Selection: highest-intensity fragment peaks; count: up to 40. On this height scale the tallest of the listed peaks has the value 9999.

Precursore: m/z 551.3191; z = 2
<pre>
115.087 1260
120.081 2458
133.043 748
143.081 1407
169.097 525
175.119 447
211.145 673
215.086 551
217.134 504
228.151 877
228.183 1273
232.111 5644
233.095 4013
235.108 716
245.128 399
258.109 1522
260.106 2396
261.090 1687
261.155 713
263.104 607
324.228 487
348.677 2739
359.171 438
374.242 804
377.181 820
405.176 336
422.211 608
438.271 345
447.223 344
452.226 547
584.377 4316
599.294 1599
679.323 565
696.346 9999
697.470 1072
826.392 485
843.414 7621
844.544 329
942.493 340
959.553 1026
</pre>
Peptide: AADFLPLLNK (near certain)
Modified residues: none
Mass error: +0.6 ppm
Explained intensity: 27%
Protein: Protein XRP2 (RP2, A0A9L0SHH2)
Measured neutral mass: 1100.624 Da
Order taken from the database: P6-L7, N9-K10
Ion assignments:
115.087: a2
120.081: F immonium
143.081: b2
258.109: b3
261.155: y2
324.228: int(LPL)
374.242: y3
377.181: a4
405.176: b4
438.271: int(PLLN)
447.223: int(ADFL)
584.377: y5
697.470: y6
844.544: y7
959.553: y8
Apparently also in the isolation window: C(cam)VFPFNYR, charge 2, m/z 551.76; its peaks: y1 175.119, b2 260.106, y3 452.226, y4 599.294, y5 696.346, y6 843.414

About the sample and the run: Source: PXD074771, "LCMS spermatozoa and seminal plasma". The biological material was derived from Equus caballus. Ejaculates separated into seminal plasma and sperm pellet; proteins digested and analysed by Vanquish nanoLC with Orbitrap Exploris 240 in DDA mode; Sequest HT search against horse UniProt proteome, 1% FDR. Recorded for this sample: material: spermatozoa (semen pellet). The proteins were cleaved with trypsin. Fragmentation technique: HCD.